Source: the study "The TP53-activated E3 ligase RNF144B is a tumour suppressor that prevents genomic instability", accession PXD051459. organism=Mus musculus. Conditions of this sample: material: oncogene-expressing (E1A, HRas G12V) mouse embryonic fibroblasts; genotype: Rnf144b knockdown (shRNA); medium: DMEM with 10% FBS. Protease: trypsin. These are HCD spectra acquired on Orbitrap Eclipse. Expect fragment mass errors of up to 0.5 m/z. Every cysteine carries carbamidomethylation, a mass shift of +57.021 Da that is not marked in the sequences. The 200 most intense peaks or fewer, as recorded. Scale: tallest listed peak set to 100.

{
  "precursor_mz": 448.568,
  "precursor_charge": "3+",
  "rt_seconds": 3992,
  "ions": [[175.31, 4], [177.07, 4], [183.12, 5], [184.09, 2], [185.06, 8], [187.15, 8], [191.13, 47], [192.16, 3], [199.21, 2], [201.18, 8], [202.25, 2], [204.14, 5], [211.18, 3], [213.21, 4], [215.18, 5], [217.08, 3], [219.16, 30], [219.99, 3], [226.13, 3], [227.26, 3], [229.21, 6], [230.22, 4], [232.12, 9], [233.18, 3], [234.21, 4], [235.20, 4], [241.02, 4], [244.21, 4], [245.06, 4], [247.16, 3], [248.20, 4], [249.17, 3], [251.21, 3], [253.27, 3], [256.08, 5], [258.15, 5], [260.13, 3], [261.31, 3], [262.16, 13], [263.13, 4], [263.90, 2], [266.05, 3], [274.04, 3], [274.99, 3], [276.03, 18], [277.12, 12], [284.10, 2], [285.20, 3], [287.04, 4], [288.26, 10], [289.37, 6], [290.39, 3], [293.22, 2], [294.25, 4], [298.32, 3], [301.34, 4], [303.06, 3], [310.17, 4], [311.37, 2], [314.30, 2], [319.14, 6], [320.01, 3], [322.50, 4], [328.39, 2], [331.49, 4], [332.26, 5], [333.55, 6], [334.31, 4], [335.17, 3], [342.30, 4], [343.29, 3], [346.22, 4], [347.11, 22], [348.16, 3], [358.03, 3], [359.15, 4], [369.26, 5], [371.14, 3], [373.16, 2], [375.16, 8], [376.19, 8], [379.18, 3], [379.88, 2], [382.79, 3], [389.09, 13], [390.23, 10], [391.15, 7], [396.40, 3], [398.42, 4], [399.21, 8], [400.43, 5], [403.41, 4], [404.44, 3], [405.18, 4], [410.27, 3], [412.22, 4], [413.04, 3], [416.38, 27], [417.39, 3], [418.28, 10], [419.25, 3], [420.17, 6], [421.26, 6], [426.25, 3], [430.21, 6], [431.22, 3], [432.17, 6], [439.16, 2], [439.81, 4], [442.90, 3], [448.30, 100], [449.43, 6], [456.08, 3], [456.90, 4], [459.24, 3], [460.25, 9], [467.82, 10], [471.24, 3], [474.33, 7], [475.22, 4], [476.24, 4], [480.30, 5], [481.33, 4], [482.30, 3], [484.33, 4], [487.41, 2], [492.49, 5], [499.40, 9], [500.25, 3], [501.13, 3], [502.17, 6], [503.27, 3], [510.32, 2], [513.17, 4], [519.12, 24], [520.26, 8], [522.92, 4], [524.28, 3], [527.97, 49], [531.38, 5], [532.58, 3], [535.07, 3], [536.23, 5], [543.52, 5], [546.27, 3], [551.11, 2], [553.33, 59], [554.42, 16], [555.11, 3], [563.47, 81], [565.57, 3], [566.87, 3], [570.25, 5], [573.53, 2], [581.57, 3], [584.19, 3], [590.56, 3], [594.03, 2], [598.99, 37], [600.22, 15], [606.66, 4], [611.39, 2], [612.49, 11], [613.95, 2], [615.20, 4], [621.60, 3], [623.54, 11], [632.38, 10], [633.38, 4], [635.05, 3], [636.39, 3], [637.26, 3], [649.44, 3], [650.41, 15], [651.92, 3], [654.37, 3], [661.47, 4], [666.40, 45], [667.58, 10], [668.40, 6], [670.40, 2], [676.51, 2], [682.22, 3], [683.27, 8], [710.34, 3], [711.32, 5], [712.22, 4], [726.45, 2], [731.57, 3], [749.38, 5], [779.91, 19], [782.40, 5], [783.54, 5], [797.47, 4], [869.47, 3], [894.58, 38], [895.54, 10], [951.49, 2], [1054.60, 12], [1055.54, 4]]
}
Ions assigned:
288.26,y_2
416.38,y_3
553.33,y_4
666.40,y_5
894.58,y_7
1054.60,y_8
527.97,y_8^2+
563.47,y_9^2+
376.19,y_9^3+
598.99,y_10^2+
219.16,b_2
201.18,b_2-H2O
191.13,a_2
262.16,a_3
417.39,y_3 iso1
554.42,y_4 iso1
667.58,y_5 iso1
895.54,y_7 iso1
1055.54,y_8 iso1
Rank 1: FAACDLLHQLR (confident)
Modifications: only the fixed ones
Formula: C59H94N18O16S
Monoisotopic mass: 1342.6816 Da
Matched intensity: 35%
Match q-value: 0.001
From protein: Adenine phosphoribosyltransferase (Aprt, P08030)
Position in protein: 137-147
Protein's organism: Mus musculus
Stretches of unproven order: D5-L6, L10-R11